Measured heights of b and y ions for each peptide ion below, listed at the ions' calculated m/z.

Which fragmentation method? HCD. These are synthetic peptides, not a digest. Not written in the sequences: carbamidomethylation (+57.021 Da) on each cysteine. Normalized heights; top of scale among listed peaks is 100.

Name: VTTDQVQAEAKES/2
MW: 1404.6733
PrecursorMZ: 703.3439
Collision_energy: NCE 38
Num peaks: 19
106.050 14 y1
201.123 94 b2
235.092 10 y2
302.171 2 b3
363.187 100 y3
417.198 22 b4
434.225 94 y4
545.257 48 b5
563.267 29 y5
634.304 47 y6
644.325 11 b6
762.363 28 y7
843.421 7 b8
861.431 23 y8
972.463 11 b9
989.490 9 y9
1104.517 12 y10
1205.564 16 y11
1306.612 6 y12

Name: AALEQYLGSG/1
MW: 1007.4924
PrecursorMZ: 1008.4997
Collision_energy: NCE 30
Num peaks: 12
143.081 5 b2
163.071 2 y2
220.093 5 y3
256.166 52 b3
333.177 9 y4
385.208 54 b4
496.240 28 y5
513.267 53 b5
624.299 10 y6
676.330 100 b6
789.414 15 b7
846.436 7 b8

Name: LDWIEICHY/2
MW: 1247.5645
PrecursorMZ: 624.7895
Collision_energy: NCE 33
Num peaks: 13
182.081 13 y1
229.118 27 b2
319.140 70 y2
415.198 41 b3
479.171 65 y3
510.734 3 y7(2+)
528.282 5 b4
592.255 39 y4
657.324 4 b5
721.297 100 y5
834.381 68 y6
1020.461 32 y7
1135.488 18 y8

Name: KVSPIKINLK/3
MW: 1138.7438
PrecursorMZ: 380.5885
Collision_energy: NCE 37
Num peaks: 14
147.113 88 y1
228.171 16 b2
260.197 68 y2
315.203 44 b3
374.240 100 y3
412.255 16 b4
413.281 40 y7(2+)
456.797 12 y8(2+)
487.324 96 y4
497.326 8 b9(2+)
525.340 12 b5
615.419 100 y5
728.503 36 y6
825.556 16 y7

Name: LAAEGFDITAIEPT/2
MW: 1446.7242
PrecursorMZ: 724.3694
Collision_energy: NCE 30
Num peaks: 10
120.066 10 y1
185.128 5 b2
217.118 100 y2
256.166 3 b3
346.161 4 y3
385.208 2 b4
589.298 2 b6
918.457 4 b9
989.494 5 b10
1102.578 2 b11

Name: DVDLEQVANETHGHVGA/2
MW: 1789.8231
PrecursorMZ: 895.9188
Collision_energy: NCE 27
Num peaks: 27
215.103 20 b2
246.145 5 y3
330.130 100 b3
383.204 7 y4
440.225 16 y5
443.214 39 b4
572.256 36 b5
577.284 19 y6
610.294 8 y12(2+)
674.816 16 y13(2+)
678.332 20 y7
700.315 25 b6
731.358 16 y14(2+)
773.350 39 b14(2+)
788.871 22 y15(2+)
799.383 32 b7
807.374 20 y8
822.884 37 b15(2+)
838.405 11 y16(2+)
851.395 19 b16(2+)
870.420 6 b8
921.417 35 y9
992.454 89 y10
1091.523 41 y11
1113.506 4 b10
1219.581 20 y12
1348.624 15 y13

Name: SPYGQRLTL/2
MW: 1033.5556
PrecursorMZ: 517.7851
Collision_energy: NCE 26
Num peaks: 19
132.102 7 y1
185.092 37 b2
233.150 16 y2
345.172 4 b6(2+)
348.155 17 b3
401.714 9 b7(2+)
405.177 6 b4
425.743 31 y7(2+)
452.238 36 b8(2+)
474.269 97 y8(2+)
502.335 9 y4
533.235 3 b5
630.393 16 y5
687.415 100 y6
689.337 7 b6
802.421 16 b7
850.478 100 y7
903.468 8 b8
947.531 3 y8

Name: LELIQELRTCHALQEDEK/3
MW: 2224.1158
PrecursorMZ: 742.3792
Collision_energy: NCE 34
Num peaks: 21
147.113 23 y1
243.134 100 b2
276.155 23 y2
356.218 27 b3
391.182 12 y3
485.235 3 y8(2+)
520.225 9 y4
648.284 12 y5
693.825 5 y11(2+)
732.885 8 b12(2+)
750.367 14 y12(2+)
761.368 14 y6
814.888 14 y13(2+)
832.405 11 y7
878.918 29 y14(2+)
935.460 25 y15(2+)
969.464 8 y8
975.491 5 b16(2+)
992.002 20 y16(2+)
1056.523 10 y17(2+)
1256.667 5 b10

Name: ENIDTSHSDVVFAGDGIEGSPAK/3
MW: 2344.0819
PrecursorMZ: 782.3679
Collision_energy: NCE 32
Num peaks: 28
147.113 10 y1
218.150 6 y2
244.093 22 b2
315.203 68 y3
357.177 2 b3
402.235 13 y4
459.256 39 y5
500.204 5 b9(2+)
549.739 7 b10(2+)
588.299 46 y6
599.273 6 b11(2+)
672.807 2 b12(2+)
701.383 9 y7
758.404 45 y8
797.342 5 b7
843.410 2 y17(2+)
873.431 19 y9
884.374 4 b8
930.453 100 y10
937.450 3 y19(2+)
999.401 34 b9
1001.490 59 y11
1098.470 64 b10
1148.558 35 y12
1197.538 56 b11
1247.627 5 y13
1344.607 8 b12
1587.692 2 b15

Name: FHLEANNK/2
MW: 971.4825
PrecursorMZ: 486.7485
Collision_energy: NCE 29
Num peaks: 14
147.113 9 y1
261.156 8 y2
285.135 100 b2
375.199 7 y3
398.219 21 b3
413.214 77 y7(2+)
446.236 17 y4
527.261 6 b4
575.278 26 y5
598.298 5 b5
688.362 82 y6
712.341 6 b6
825.421 3 y7
826.384 4 b7

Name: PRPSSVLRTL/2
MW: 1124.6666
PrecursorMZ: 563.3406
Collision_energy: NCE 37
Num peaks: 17
132.102 22 y1
233.150 41 y2
254.161 14 b2
312.677 4 b6(2+)
369.219 4 b7(2+)
389.251 8 y3
436.764 31 y8(2+)
447.269 80 b8(2+)
497.793 45 b9(2+)
502.335 10 y4
525.278 24 b5
601.403 8 y5
624.346 88 b6
688.435 14 y6
737.430 65 b7
775.467 31 y7
872.520 100 y8